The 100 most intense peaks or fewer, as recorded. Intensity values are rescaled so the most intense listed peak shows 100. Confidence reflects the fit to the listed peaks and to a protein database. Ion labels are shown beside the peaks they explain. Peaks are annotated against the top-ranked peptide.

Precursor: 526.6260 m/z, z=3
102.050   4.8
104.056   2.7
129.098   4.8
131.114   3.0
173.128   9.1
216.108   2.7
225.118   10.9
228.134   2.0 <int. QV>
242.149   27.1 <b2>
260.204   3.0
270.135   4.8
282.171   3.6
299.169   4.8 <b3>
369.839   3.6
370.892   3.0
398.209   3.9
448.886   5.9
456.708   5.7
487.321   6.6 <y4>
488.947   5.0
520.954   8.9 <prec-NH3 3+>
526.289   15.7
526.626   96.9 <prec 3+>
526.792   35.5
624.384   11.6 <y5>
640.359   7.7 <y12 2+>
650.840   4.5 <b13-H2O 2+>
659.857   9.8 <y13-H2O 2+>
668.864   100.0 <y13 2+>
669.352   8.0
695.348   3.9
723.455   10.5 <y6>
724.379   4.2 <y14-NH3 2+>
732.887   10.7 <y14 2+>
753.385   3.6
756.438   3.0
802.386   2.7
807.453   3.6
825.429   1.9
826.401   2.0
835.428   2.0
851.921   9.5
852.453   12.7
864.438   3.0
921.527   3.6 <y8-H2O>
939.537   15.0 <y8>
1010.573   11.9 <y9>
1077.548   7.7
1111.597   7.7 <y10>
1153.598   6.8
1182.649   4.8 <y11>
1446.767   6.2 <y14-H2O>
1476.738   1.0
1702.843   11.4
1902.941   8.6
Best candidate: LQGPATASEVHQVLK
How sure: near certain, 99%
Other candidates: none in contention
Elemental formula: C69H116N20O22 | Mass error: -0.7 ppm | Share of listed intensity explained: 62% | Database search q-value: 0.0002 | Observed mass: 1576.856 Da | Residues whose order the peaks leave open: S8-E9, Q12-K15

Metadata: Source organism: Dicentrarchus labrax. Sample conditions: run type: pooled QC. Proteolysis: trypsin. Data were collected on TripleTOF 5600.